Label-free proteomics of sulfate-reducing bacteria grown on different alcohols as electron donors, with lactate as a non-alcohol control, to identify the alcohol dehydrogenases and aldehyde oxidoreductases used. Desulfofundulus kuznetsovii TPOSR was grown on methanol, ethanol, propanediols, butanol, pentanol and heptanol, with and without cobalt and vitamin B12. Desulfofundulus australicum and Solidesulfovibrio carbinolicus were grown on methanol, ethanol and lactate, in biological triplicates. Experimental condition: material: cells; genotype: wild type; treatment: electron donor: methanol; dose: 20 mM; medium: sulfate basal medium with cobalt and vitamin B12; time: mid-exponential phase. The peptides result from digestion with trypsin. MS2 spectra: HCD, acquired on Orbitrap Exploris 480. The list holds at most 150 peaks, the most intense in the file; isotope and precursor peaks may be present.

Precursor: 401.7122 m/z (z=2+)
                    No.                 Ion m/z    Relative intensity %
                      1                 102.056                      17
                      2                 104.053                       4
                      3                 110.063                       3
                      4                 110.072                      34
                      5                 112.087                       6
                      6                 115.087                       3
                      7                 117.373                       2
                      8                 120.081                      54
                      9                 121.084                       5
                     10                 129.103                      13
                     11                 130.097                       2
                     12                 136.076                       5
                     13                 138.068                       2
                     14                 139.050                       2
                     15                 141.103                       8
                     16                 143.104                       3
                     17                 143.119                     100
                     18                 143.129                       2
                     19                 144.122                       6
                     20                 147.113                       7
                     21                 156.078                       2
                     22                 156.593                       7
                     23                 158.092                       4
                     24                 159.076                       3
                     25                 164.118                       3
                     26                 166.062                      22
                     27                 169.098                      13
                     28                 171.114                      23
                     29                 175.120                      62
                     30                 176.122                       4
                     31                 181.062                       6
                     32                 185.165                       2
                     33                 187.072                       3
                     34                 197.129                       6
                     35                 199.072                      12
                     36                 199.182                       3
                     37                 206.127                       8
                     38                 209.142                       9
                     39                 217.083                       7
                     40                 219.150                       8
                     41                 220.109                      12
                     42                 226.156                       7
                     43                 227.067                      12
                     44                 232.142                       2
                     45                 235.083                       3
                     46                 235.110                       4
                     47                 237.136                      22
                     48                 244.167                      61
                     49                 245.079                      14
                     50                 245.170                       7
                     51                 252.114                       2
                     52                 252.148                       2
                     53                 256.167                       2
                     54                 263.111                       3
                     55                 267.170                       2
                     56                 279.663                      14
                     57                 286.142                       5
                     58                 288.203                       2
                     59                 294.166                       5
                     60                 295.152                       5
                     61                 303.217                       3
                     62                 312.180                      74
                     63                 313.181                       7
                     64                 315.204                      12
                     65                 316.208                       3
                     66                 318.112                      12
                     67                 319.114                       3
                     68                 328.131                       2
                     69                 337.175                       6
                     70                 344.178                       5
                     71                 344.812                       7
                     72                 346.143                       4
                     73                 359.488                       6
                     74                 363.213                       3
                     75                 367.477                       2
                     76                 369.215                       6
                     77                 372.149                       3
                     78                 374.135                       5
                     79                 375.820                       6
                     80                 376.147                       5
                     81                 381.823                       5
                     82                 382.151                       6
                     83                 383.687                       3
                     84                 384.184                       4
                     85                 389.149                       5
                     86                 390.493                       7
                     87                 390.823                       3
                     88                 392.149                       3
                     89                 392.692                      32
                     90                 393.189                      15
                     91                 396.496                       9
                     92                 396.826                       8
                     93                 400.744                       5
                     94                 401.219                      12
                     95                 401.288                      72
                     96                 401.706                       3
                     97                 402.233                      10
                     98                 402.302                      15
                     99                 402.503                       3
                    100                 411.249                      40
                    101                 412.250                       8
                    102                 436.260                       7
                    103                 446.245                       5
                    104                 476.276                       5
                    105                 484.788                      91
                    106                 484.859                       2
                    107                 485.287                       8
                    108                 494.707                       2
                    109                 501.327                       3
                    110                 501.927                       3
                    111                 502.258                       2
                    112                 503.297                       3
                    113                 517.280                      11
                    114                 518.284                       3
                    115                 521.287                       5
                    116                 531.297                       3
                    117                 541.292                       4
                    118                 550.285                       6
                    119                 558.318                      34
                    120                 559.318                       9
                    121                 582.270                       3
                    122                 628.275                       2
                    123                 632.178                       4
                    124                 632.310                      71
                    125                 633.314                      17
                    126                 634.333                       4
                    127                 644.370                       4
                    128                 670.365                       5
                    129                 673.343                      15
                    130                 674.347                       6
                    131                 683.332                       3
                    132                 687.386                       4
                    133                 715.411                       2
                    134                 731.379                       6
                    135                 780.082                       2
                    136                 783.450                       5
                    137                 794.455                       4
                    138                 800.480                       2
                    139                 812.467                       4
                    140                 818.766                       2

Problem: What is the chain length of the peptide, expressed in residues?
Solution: The peptide is 8 residues long.

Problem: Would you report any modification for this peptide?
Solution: No, there is none to report.

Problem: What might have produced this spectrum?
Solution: AVDAMAPK [99%]

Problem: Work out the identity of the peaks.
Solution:
143.119: a2
632.310: y6
244.167: y2
171.114: b2
633.314: y6 iso1
129.103: y1-18
315.204: y3
318.112: int. DAM
517.280: y5
245.170: y2 iso1
147.113: y1
226.156: y2-18
144.122: a2 iso1
731.379: y7
286.142: b3
389.149: int. DAMA
446.245: y4
104.053: immonium M
316.208: y3 iso1
518.284: y5 iso1
319.114: int. DAM iso1